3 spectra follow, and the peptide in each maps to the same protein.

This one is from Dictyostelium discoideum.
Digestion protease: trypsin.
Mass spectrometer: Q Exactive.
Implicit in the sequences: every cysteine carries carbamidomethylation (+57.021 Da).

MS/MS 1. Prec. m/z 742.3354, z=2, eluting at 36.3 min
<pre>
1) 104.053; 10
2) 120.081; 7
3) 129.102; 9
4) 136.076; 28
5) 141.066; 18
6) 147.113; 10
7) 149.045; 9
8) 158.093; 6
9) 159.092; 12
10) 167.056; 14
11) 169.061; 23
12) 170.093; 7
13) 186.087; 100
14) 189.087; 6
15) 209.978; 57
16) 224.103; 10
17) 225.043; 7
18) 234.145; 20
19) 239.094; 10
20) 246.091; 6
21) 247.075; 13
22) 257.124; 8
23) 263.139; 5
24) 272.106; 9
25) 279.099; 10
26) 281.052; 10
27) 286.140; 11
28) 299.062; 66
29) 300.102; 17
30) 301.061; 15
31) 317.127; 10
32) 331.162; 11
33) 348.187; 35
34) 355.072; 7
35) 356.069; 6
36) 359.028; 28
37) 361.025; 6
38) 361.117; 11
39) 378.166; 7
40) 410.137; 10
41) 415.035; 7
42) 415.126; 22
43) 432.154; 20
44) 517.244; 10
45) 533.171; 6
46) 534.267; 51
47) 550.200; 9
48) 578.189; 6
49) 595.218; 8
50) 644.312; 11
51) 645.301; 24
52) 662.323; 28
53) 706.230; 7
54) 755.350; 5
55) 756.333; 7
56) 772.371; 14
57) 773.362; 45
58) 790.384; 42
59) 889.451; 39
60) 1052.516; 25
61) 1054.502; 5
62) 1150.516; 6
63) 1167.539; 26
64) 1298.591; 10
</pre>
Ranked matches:
  ANMDYVQQWNSK - 99%
Explained peaks: [(104.053, "immonium M"), (129.102, "y1-H2O"), (136.076, "immonium Y"), (147.113, "y1"), (158.093, "a2"), (159.092, "immonium W"), (169.061, "b2-NH3"), (186.087, "b2"), (234.145, "y2"), (246.091, "internal NM"), (247.075, "internal MD"), (257.124, "internal QQ"), (263.139, "internal YV"), (279.099, "internal DY"), (300.102, "b3-NH3"), (317.127, "b3"), (331.162, "y3-NH3"), (348.187, "y3"), (361.117, "internal NMD"), (378.166, "internal DYV"), (410.137, "internal MDY"), (415.126, "b4-NH3"), (432.154, "b4"), (517.244, "y4-NH3"), (534.267, "y4"), (578.189, "b5-NH3"), (595.218, "b5"), (644.312, "y5-H2O"), (645.301, "y5-NH3"), (662.323, "y5"), (772.371, "y6-H2O"), (773.362, "y6-NH3"), (790.384, "y6"), (889.451, "y7"), (1052.516, "y8"), (1150.516, "y9-NH3"), (1167.539, "y9"), (1298.591, "y10")]

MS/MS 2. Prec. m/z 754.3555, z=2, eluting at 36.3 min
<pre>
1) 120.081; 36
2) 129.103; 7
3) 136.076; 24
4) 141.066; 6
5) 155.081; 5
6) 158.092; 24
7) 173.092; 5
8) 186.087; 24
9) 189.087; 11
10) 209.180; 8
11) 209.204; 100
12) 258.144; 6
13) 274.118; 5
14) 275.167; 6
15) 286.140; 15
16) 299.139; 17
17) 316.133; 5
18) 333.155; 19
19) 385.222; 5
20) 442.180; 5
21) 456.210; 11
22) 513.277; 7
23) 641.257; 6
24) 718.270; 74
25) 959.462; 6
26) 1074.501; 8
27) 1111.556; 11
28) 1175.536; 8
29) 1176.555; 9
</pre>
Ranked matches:
  NAFTDWM[Oxidation]ITHQK - 98%
Explained peaks: [(120.081, "immonium F"), (129.103, "y1-H2O"), (158.092, "a2"), (186.087, "b2"), (258.144, "y2-NH3"), (275.167, "y2"), (316.133, "b3-NH3"), (333.155, "b3"), (513.277, "y4"), (718.270, "b6-NH3"), (959.462, "y7"), (1074.501, "y8"), (1111.556, "y9-CH4SO"), (1175.536, "y9")]

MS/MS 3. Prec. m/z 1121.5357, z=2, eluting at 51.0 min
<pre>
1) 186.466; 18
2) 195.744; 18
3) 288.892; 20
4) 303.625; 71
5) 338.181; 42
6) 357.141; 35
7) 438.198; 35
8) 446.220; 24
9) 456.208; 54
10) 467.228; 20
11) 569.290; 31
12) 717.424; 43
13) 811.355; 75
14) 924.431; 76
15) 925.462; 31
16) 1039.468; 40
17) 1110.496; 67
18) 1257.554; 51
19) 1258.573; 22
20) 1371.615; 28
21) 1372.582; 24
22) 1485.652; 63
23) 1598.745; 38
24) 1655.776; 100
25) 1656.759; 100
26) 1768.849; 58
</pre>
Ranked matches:
  GSETVLGLNNFADITNEEYR - 99%
Explained peaks: [(338.181, "y2"), (357.141, "b4-H2O"), (456.208, "b5-H2O"), (467.228, "y3"), (569.290, "b6-H2O"), (811.355, "y6"), (924.431, "y7"), (925.462, "y16-H2O++"), (1039.468, "y8"), (1110.496, "y9"), (1257.554, "y10"), (1371.615, "y11"), (1485.652, "y12"), (1598.745, "y13"), (1655.776, "y14"), (1768.849, "y15")]

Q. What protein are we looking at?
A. Cysteine proteinase 5 (cprE, P54640).

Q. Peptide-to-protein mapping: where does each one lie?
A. NAFTDWMITHQK (28-39), ANMDYVQQWNSK (55-66), GSETVLGLNNFADITNEEYR (67-86).

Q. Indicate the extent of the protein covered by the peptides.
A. Of 344 residues, they cover 44 (13%).